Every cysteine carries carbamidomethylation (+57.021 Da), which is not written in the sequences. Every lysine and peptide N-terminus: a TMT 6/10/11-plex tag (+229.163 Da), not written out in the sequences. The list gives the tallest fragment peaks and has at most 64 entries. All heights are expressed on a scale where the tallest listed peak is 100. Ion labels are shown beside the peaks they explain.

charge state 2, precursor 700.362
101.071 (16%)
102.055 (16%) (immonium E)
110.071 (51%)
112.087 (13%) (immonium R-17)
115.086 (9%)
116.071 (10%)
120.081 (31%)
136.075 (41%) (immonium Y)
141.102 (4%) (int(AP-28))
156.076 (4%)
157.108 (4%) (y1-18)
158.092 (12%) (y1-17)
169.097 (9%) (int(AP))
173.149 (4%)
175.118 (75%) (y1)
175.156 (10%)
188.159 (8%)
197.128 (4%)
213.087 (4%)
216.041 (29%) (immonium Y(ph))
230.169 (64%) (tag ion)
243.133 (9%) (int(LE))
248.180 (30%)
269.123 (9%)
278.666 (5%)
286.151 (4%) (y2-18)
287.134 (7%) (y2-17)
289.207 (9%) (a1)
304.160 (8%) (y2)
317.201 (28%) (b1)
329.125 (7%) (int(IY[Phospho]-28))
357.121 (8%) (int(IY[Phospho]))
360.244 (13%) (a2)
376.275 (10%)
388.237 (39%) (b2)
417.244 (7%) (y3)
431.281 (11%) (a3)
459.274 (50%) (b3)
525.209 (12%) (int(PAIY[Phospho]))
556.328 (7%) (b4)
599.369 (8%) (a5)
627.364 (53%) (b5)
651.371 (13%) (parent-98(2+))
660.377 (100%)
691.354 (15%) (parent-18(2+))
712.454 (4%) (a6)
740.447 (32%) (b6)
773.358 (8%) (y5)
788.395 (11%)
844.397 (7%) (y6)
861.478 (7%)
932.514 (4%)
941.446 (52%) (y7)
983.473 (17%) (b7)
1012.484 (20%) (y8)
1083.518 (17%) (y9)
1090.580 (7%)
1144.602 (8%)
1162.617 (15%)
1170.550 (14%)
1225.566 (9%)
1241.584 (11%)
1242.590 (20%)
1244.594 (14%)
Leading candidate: SAAPAIY[Phospho]LER
ID confidence: 99%
Other contenders: none
Modifications: phosphorylation on Y7
Monoisotopic mass: 1398.7111 Da
Cleavages seen: 9 of 9
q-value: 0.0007
Protein's organism: Mus musculus

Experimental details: The biological source of the sample is Mus musculus. Sample details: method: TMT labelled, phosphopeptide enrichment, LC-MS/MS; extract: phosphotyrosine enrichment. Enzyme: trypsin. Precursors were fragmented using HCD.